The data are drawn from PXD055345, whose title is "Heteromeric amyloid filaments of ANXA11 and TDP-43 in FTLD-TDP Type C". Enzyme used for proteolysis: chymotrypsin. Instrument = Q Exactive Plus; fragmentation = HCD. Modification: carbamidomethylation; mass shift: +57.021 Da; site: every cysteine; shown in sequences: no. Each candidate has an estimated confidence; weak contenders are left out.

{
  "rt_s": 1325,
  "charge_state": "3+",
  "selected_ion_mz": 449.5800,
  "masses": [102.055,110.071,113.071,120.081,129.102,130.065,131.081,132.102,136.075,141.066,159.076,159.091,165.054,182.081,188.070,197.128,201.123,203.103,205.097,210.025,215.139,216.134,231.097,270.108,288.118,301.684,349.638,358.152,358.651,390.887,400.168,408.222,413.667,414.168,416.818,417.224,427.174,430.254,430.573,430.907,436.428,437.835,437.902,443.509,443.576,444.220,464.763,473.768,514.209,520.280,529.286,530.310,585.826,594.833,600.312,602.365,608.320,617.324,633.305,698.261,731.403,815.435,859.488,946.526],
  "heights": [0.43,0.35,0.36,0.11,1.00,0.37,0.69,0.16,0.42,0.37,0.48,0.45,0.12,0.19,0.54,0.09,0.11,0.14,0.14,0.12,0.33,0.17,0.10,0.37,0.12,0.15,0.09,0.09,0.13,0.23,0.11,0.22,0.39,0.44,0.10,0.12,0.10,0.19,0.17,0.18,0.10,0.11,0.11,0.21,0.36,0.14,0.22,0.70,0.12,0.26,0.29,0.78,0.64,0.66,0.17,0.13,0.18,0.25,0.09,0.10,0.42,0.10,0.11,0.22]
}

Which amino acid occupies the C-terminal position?
L/I = leucine or isoleucine.

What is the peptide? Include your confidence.
  GTELSKEDRAKL 99%

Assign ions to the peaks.
y1 = 132.10, y5 = 602.37, y5 2+ = 301.68, y6 = 731.40, y7 = 859.49, y7 2+ = 430.25, y8 = 946.53, y8 2+ = 473.77, y9 2+ = 530.31, y10 2+ = 594.83, y11 3+ = 430.57, b2 = 159.08, b3 = 288.12, b11 2+ = 608.32, y8-H2O 2+ = 464.76, y10-H2O 2+ = 585.83, b2-H2O = 141.07, b3-H2O = 270.11, a2 = 131.08, p-H2O 3+ = 443.58, int LS = 201.12, int TE-CO = 203.10, int SK = 216.13, int TE = 231.10, imm(E) = 102.06, y11 3+ isotope = 430.91